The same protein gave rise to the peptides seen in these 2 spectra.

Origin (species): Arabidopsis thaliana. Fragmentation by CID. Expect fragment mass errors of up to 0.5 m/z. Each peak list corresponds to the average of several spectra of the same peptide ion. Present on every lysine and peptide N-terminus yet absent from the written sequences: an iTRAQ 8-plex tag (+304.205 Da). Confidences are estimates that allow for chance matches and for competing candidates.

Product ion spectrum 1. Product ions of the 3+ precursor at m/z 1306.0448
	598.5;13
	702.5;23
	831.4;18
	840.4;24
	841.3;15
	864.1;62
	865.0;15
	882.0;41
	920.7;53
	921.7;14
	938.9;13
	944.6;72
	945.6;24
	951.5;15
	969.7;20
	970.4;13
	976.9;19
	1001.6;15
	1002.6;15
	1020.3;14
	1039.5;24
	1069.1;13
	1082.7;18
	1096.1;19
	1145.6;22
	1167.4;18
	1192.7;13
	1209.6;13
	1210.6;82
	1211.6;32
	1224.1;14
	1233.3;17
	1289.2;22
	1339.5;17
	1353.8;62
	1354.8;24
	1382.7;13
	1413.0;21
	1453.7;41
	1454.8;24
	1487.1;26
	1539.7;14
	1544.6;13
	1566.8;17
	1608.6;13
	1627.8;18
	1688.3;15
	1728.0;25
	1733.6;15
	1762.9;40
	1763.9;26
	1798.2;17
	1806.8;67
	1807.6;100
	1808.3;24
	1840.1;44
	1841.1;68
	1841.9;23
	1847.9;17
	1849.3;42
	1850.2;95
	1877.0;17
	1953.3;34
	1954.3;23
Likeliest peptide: GNILELGPENASQVILSNPVLNEGALEELM(ox)K
Match confidence: 0.99
Other contenders: none
Labelled peaks:
	598.5;13 (y2+)
	702.5;23 (b4+)
	831.4;18 (b5+)
	840.4;24 (y4+)
	841.3;15 (y4+ 13C)
	864.1;62 (b14++)
	865.0;15 (unknown)
	882.0;41 (y13++)
	920.7;53 (b15++)
	921.7;14 (unknown)
	938.9;13 (y14++)
	944.6;72 (b6+)
	945.6;24 (b6+ 13C)
	951.5;15 (y5-H2O+)
	969.7;20 (y5+)
	970.4;13 (unknown)
	976.9;19 (b16++)
	1001.6;15 (b7+)
	1002.6;15 (unknown)
	1020.3;14 (unknown)
	1039.5;24 (y16++)
	1069.1;13 (unknown)
	1082.7;18 (y6+)
	1096.1;19 (y17++)
	1145.6;22 (y18++)
	1167.4;18 (unknown)
	1192.7;13 (y8-H2O+)
	1209.6;13 (b9-H2O+ or y19++)
	1210.6;82 (y8+)
	1211.6;32 (y8+ 13C)
	1224.1;14 (unknown)
	1233.3;17 (unknown)
	1289.2;22 (b22++)
	1339.5;17 (y9+)
	1353.8;62 (b23++)
	1354.8;24 (unknown)
	1382.7;13 (b24++)
	1413.0;21 (unknown)
	1453.7;41 (y10+)
	1454.8;24 (y10+ 13C)
	1487.1;26 (y25++)
	1539.7;14 (unknown)
	1544.6;13 (unknown)
	1566.8;17 (y11+)
	1608.6;13 (unknown)
	1627.8;18 (b13+)
	1688.3;15 (unknown)
	1728.0;25 (unknown)
	1733.6;15 (b30++)
	1762.9;40 (y13+)
	1763.9;26 (y13+ 13C)
	1798.2;17 (unknown)
	1806.8;67 (unknown)
	1807.6;100 (unknown)
	1808.3;24 (unknown)
	1840.1;44 (b15+)
	1841.1;68 (unknown)
	1841.9;23 (unknown)
	1847.9;17 (unknown)
	1849.3;42 (unknown)
	1850.2;95 (unknown)
	1877.0;17 (y14+)
	1953.3;34 (b16+)
	1954.3;23 (b16+ 13C)

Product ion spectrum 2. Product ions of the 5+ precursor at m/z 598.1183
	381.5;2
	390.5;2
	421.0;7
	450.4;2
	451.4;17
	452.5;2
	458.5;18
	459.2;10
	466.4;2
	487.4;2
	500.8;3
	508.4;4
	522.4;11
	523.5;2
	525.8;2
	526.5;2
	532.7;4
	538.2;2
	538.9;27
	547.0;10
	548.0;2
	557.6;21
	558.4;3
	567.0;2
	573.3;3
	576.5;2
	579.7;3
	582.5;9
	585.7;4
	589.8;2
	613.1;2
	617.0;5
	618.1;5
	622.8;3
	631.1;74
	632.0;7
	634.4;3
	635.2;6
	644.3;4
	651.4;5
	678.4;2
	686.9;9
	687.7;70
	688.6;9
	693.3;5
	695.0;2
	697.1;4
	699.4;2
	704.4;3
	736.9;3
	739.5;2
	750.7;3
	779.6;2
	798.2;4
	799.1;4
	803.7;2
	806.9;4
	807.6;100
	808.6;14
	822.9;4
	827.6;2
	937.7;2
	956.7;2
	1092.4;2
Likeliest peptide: LHTGVGMIFLPQDDTFMQEAK
Match confidence: 0.99
Other contenders: none
Labelled peaks:
	381.5;2 (unknown)
	390.5;2 (unknown)
	421.0;7 (unknown)
	450.4;2 (unknown)
	451.4;17 (y1+)
	452.5;2 (y1+ 13C)
	458.5;18 (unknown)
	459.2;10 (unknown)
	466.4;2 (unknown)
	487.4;2 (unknown)
	500.8;3 (unknown)
	508.4;4 (unknown)
	522.4;11 (y2+)
	523.5;2 (y2+ 13C)
	525.8;2 (unknown)
	526.5;2 (unknown)
	532.7;4 (unknown)
	538.2;2 (unknown)
	538.9;27 (unknown)
	547.0;10 (unknown)
	548.0;2 (unknown)
	557.6;21 (b8++)
	558.4;3 (unknown)
	567.0;2 (unknown)
	573.3;3 (unknown)
	576.5;2 (unknown)
	579.7;3 (unknown)
	582.5;9 (unknown)
	585.7;4 (unknown)
	589.8;2 (unknown)
	613.1;2 (unknown)
	617.0;5 (unknown)
	618.1;5 (unknown)
	622.8;3 (unknown)
	631.1;74 (b9++)
	632.0;7 (unknown)
	634.4;3 (y3-NH3+)
	635.2;6 (unknown)
	644.3;4 (unknown)
	651.4;5 (y3+)
	678.4;2 (unknown)
	686.9;9 (unknown)
	687.7;70 (b10++)
	688.6;9 (unknown)
	693.3;5 (unknown)
	695.0;2 (unknown)
	697.1;4 (unknown)
	699.4;2 (unknown)
	704.4;3 (unknown)
	736.9;3 (unknown)
	739.5;2 (unknown)
	750.7;3 (unknown)
	779.6;2 (unknown)
	798.2;4 (unknown)
	799.1;4 (unknown)
	803.7;2 (unknown)
	806.9;4 (unknown)
	807.6;100 (y11++)
	808.6;14 (unknown)
	822.9;4 (unknown)
	827.6;2 (unknown)
	937.7;2 (y13++)
	956.7;2 (unknown)
	1092.4;2 (unknown)

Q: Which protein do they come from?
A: Ferredoxin-dependent glutamate synthase 1, chloroplastic/mitochondrial (GLU1, Q9ZNZ7).